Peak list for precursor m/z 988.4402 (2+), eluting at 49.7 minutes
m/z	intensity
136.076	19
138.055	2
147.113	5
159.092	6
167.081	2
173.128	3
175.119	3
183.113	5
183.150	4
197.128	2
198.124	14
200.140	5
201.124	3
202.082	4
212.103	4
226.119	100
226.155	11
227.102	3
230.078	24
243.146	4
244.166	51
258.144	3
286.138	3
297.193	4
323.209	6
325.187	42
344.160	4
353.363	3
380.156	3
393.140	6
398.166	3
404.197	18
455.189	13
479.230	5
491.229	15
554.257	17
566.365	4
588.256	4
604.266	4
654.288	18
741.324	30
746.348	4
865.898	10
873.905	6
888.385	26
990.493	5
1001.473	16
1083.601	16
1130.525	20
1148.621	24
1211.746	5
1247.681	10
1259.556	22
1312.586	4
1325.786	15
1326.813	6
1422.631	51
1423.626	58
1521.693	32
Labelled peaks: 147.113 y1 +K; 244.166 y2 +P; 404.197 y3 +C(+57.02); 491.229 y4 +S; 654.288 y5 +Y; 741.324 y6 +S; 888.385 y7 +F; 1001.473 y8 +L; 1130.525 y9 +E; 1259.556 y10 +E; 1422.631 y11 +Y; 1521.693 y12 +V; 873.905 y14(2+) +PQ; 230.078 b2 +(+57.02)-GD; 455.189 b4 +PQ; 554.257 b5 +V; 226.155 y2-H2O; 202.082 a2; 198.124 internal PQ-CO; 226.119 internal PQ; 325.187 internal PQV; 136.076 immonium Y; 1423.626 y11+i
Proposed peptides: {"(+57.02)-GDPQVYEELFSYSC(+57.02)PK": "65%", "GD(+57.02)PQVYEELFSYSC(+57.02)PK": "10%"}
The doubt is over which residue is modified.

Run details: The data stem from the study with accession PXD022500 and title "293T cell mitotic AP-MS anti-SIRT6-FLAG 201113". The sample analysed here came from Homo sapiens. Conditions of this sample: strain: HEK293T; material: cells; treatment: paclitaxel (mitotic arrest); time: mitosis; medium: DMEM with 10% fetal bovine serum; extract: anti-FLAG immunoprecipitation, in-gel digest. Proteolysis was carried out with trypsin. The peptide ions were fragmented by HCD; the mass spectrometer was Q Exactive HF.